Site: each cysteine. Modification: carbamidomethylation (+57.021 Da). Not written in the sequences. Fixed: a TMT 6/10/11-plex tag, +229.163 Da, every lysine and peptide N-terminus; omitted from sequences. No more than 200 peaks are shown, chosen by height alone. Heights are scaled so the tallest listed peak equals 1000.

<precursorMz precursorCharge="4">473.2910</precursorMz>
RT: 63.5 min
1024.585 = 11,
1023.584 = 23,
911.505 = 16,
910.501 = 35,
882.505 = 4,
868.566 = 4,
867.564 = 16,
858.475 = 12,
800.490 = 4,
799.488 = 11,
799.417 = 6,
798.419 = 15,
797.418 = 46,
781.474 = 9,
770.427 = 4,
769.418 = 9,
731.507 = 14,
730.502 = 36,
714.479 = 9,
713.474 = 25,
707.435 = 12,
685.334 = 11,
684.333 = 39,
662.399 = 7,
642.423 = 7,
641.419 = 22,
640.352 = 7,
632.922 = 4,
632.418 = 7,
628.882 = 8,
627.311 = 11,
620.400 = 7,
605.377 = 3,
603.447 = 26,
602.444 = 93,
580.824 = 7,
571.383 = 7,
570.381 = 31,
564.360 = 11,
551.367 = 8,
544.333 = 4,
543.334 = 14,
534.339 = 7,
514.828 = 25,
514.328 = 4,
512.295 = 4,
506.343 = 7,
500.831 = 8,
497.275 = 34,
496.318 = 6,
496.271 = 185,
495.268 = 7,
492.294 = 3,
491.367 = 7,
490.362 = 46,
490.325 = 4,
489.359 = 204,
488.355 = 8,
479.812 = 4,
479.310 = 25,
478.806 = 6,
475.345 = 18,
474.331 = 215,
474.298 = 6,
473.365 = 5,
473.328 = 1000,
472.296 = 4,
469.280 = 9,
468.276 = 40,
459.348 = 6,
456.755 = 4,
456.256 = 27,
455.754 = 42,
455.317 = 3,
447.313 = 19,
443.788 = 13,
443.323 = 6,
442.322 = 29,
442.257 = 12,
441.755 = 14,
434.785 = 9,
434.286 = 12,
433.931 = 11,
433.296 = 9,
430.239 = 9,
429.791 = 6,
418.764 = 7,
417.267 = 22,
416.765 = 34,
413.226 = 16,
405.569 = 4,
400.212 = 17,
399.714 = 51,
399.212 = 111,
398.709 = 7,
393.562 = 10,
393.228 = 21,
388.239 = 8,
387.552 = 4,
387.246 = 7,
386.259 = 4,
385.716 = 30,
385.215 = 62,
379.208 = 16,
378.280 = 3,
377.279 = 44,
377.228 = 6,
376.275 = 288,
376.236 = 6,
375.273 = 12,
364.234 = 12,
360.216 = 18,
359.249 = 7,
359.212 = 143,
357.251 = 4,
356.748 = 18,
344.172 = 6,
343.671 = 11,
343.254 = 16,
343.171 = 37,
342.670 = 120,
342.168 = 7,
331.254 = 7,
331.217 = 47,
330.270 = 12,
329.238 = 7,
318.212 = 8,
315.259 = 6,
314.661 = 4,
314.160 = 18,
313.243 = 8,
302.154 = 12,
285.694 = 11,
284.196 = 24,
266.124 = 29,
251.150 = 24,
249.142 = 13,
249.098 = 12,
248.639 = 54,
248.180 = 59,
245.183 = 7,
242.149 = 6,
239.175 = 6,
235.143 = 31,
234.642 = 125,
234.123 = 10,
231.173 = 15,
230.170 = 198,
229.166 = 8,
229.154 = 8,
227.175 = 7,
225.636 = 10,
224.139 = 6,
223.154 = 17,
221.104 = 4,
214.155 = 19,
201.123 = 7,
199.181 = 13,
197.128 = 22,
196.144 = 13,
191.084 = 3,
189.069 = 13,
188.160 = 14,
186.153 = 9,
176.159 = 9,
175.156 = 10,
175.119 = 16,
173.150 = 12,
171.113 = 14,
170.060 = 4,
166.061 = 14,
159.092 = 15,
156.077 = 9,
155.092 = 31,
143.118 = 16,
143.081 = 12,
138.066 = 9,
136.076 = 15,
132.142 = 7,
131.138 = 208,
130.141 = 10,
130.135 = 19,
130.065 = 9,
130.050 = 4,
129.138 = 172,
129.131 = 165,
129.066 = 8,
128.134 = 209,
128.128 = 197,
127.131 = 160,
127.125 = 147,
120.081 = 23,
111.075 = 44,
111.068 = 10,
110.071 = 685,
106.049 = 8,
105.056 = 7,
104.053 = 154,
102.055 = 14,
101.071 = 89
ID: EHMGLLLHQLLK
Estimated confidence: 0.90
Not ruled out: EHMGLLLHQLIK, probability 0.05
Leucine and isoleucine cannot be told apart here.
PTMs: only the fixed ones
Elemental formula: C81[13C]8H150N20[15N]2O20S
Calculated mass: 1889.1327 Da
Matched intensity: 65%
Backbone bonds with an ion: 11 of 11
Neutral mass: 1889.135 Da
Stretches of unproven order: none
Fragment assignments under the best match: 101.071 [Imm-Q], 102.055 [Imm-E], 104.053 [Imm-M], 105.056 [Imm-M isotope], 110.071 [Imm-H], 111.075 [Imm-H isotope], 127.125 [tag reporter], 127.131 [tag reporter], 128.128 [tag reporter], 128.134 [tag reporter], 129.131 [tag reporter], 129.138 [tag reporter], 130.135 [tag reporter], 130.141 [tag reporter], 131.138 [tag reporter], 132.142 [tag reporter isotope], 143.118 [internal GL-CO], 171.113 [internal GL], 189.069 [internal MG], 199.181 [internal LL-CO], 214.155 [internal QL-CO], 223.154 [internal LH-CO], 227.175 [internal LL], 230.170 [intact tag], 231.173 [intact tag isotope], 242.149 [internal QL], 245.183 [y2++], 248.639 [b2++], 249.142 [b2++ isotope], 251.150 [internal LH], 266.124 [internal HQ], 284.196 [internal GLL], 302.154 [internal MGL], 314.160 [b3++], 314.661 [b3++ isotope], 331.217 [a1+], 342.670 [b4++], 343.171 [b4++ isotope], 343.671 [b4++ 2nd isotope], 344.172 [b4++ 3rd isotope], 359.212 [b1+], 359.249 [y1-NH3+], 360.216 [b1+ isotope], 364.234 [internal LLH], 376.275 [y1+], 377.279 [y1+ isotope], 378.280 [y1+ 2nd isotope], 379.208 [internal LHQ], 387.552 [b8+++], 399.212 [b5++], 399.714 [b5++ isotope], 400.212 [b5++ 2nd isotope], 430.239 [b9+++], 434.286 [y5++], 434.785 [y5++ isotope], 455.754 [b6++], 456.256 [b6++ isotope], 456.755 [b6++ 2nd isotope], 468.276 [a2+], 469.280 [a2+ isotope], 489.359 [y2+], 490.362 [y2+ isotope], 491.367 [y2+ 2nd isotope], 492.294 [internal LLHQ], 496.271 [b2+], 497.275 [b2+ isotope], 512.295 [b7++], 580.824 [b8++], 602.444 [y3+], 603.447 [y3+ isotope], 627.311 [b3+], 632.418 [y9++], 632.922 [y9++ isotope], 684.333 [b4+], 685.334 [b4+ isotope], 713.474 [y4-NH3+], 714.479 [y4-NH3+ isotope], 730.502 [y4+], 731.507 [y4+ isotope], 769.418 [a5+], 770.427 [a5+ isotope], 797.418 [b5+], 798.419 [b5+ isotope], 799.417 [b5+ 2nd isotope], 867.564 [y5+], 868.566 [y5+ isotope], 882.505 [a6+], 910.501 [b6+], 911.505 [b6+ isotope], 1023.584 [b7+], 1024.585 [b7+ isotope]
Looks chimeric with: LVQAASMLK (3+), giving 442.322 [b2+], 570.381 [b3+], 620.400 [y3+], 641.419 [b4+], 707.435 [y4+], 799.488 [b6+]

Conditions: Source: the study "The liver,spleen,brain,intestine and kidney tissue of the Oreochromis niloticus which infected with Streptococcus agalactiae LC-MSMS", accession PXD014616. Sample origin: Oreochromis niloticus niloticus. Tissue lysis in urea/SDS, reduction, alkylation, trypsin digestion, TMT labelling, pooling, high-pH reversed-phase fractionation, then nanoLC C18 with Q Exactive MS/MS (m/z 350-1300). Experimental condition: fraction: 10. The protease used was trypsin. The mass spectrometer used was Q Exactive, with HCD as the fragmentation method.